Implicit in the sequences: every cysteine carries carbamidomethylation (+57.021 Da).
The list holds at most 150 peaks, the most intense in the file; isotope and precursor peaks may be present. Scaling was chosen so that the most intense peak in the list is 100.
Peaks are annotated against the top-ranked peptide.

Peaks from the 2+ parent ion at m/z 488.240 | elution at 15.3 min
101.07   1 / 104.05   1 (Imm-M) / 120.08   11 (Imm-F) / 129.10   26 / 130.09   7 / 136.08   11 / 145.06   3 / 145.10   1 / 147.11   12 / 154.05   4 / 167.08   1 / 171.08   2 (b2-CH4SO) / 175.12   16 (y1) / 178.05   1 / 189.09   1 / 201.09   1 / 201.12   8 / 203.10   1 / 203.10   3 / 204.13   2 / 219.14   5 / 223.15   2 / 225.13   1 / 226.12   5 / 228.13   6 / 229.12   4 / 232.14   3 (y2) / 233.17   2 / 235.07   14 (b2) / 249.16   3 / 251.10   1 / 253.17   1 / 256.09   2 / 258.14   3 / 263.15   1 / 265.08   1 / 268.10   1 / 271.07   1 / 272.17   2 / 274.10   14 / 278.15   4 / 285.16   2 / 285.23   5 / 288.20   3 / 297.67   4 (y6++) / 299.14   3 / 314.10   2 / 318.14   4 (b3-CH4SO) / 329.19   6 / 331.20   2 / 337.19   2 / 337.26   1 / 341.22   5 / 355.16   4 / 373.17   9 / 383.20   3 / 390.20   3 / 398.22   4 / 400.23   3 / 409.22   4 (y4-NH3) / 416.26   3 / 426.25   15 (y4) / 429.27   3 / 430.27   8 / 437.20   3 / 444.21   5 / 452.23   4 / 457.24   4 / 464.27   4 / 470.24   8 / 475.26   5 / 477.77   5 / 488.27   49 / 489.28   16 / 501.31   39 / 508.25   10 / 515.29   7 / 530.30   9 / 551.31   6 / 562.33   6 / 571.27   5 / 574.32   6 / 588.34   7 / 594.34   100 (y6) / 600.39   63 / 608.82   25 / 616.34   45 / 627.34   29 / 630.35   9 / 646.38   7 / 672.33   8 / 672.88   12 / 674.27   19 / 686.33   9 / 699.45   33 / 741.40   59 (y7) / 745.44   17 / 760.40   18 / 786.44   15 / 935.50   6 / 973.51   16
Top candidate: SM(+15.99)FPAPPGR
Confidence in the match: 95%
Not ruled out: none close
PTMs: oxidation on M2 | Calculated mass: 974.4644 Da | Explained intensity: 24% | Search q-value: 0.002 | Source protein: C2 domain-containing protein (CHLRE_12g559450v5, A0A2K3D5L8) | Neutral mass: 974.465 Da | Order not shown by the fragments: S1-M2, P4-A5

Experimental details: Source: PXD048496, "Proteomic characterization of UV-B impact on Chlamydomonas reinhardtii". The analysed material came from Chlamydomonas reinhardtii. The digesting enzyme was trypsin. What were the spectra measured on? Q Exactive HF.